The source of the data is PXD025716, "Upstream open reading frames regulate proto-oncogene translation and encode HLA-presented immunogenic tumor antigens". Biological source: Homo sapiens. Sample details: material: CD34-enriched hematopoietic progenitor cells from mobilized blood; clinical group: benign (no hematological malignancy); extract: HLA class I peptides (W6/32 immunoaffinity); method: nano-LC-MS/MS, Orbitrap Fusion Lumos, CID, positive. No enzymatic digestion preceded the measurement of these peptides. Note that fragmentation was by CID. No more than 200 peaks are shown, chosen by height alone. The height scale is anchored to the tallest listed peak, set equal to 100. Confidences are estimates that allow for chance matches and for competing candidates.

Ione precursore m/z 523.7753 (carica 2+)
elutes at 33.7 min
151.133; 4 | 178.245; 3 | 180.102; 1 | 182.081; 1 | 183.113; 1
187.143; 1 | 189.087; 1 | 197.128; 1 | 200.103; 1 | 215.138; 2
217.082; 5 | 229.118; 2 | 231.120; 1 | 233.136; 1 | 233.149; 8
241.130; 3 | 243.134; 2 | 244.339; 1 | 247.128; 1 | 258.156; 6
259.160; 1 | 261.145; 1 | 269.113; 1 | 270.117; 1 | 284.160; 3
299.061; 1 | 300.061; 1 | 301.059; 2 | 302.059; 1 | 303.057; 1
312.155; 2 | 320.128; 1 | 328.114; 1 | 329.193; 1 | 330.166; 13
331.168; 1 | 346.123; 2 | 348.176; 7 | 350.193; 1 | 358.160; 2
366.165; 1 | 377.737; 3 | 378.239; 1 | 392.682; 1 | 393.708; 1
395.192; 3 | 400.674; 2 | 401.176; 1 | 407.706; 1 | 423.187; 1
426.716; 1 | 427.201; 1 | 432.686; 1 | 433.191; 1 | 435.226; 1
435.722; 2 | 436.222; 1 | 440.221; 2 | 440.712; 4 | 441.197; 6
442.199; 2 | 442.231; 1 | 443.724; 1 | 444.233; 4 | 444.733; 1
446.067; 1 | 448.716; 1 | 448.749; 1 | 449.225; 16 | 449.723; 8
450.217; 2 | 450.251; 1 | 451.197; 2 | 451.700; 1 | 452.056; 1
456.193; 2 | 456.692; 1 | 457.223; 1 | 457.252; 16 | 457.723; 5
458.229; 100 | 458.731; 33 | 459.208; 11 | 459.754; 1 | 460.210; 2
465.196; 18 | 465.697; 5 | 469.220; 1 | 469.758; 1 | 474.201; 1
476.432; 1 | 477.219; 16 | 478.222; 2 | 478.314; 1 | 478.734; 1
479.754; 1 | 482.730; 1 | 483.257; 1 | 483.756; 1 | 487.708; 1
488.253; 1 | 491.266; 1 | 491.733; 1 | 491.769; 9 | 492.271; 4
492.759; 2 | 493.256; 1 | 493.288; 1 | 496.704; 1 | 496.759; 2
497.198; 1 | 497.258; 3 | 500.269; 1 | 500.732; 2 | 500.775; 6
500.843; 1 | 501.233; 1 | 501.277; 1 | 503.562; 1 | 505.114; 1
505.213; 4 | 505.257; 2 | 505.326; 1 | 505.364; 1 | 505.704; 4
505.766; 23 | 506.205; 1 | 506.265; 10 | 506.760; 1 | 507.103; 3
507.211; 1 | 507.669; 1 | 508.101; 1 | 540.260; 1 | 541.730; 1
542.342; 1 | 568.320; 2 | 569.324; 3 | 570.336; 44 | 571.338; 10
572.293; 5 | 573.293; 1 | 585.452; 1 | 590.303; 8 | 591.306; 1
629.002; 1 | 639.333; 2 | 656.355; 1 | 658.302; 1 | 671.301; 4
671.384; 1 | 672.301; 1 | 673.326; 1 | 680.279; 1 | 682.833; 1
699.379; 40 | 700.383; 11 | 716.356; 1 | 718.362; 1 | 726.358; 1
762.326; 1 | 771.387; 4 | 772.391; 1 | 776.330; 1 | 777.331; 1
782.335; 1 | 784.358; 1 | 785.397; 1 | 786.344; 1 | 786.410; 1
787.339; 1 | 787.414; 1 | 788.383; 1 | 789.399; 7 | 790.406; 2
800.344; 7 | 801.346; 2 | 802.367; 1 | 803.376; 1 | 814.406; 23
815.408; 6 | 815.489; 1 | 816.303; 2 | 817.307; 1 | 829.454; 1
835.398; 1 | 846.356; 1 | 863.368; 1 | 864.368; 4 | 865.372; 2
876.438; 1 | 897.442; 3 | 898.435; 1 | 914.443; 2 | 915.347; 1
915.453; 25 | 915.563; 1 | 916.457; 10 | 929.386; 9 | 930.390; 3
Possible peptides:
1. TRAQIEDTL (prob. 0.99)
Precursor mass error: -4.1 ppm; Intensity explained: 63%; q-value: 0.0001; Source protein: Coiled-coil domain-containing protein 124 (CCDC124, Q96CT7); Position in protein: 96-104; Stretches of unproven order: T1-R2
Fragment assignments:
- 233.149: y2
- 348.176: y3
- 477.219: y4
- 590.303: y5
- 718.362: y6
- 789.399: y7
- 258.156: b2
- 329.193: b3
- 457.252: b4
- 570.336: b5
- 699.379: b6
- 350.193: b6^2
- 814.406: b7
- 407.706: b7^2
- 915.453: b8
- 458.229: b8^2
- 215.138: y2-H2O
- 330.166: y3-H2O
- 459.208: y4-H2O
- 572.293: y5-H2O
- 771.387: y7-H2O
- 241.130: b2-NH3
- 440.221: b4-NH3
- 897.442: b8-H2O
- 449.225: b8-H2O^2
- 542.342: a5
- 671.384: a6
- 786.410: a7
- 189.087: int. DT-CO
- 200.103: int. AQ
- 217.082: int. DT
- 243.134: int. IE
- 328.114: int. EDT-H2O
- 346.123: int. EDT
- 358.160: int. IED
- 442.231: int. AQIE
- 259.160: b2 iso1
- 331.168: y3-H2O iso1
- 449.723: b8-H2O^2 iso1
- 458.731: b8^2 iso1
- 460.210: y4-H2O iso1
- 478.222: y4 iso1
- 571.338: b5 iso1
- 573.293: y5-H2O iso1
- 591.306: y5 iso1
- 700.383: b6 iso1
- 772.391: y7-H2O iso1
- 787.414: a7 iso1
- 790.406: y7 iso1
- 815.408: b7 iso1
- 916.457: b8 iso1